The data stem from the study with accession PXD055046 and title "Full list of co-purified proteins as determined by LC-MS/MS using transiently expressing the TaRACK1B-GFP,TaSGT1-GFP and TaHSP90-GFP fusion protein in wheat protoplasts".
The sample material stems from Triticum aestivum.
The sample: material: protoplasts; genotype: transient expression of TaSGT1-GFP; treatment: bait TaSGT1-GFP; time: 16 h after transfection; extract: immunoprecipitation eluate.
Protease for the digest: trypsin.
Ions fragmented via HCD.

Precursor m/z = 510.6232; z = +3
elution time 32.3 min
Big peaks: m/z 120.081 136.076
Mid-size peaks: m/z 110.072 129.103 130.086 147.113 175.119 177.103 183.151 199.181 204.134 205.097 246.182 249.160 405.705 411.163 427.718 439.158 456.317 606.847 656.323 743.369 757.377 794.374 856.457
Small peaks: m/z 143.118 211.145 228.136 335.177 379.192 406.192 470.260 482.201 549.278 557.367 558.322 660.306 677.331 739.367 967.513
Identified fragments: 147.113: y1; 246.182: y2; 456.317: y4; 557.367: y5; 558.322: y10²⁺; 606.847: y11²⁺; 205.097: b2; 129.103: y1-H2O; 130.086: y1-NH3; 177.103: a2; 183.151: int LP-CO; 211.145: int LP; 656.323: int PGHNHL; 110.072: H immonium; 120.081: F immonium
Match: FGLPGHNHLTPIVK
Confidence: confident
Mods: none
Precursor error: -2.4 ppm
Matched intensity: 55%
Bond coverage: 7 of 13
Observed mass: 1528.848 Da
Order not shown by the fragments: F1-G2, G5-L9, P11-I12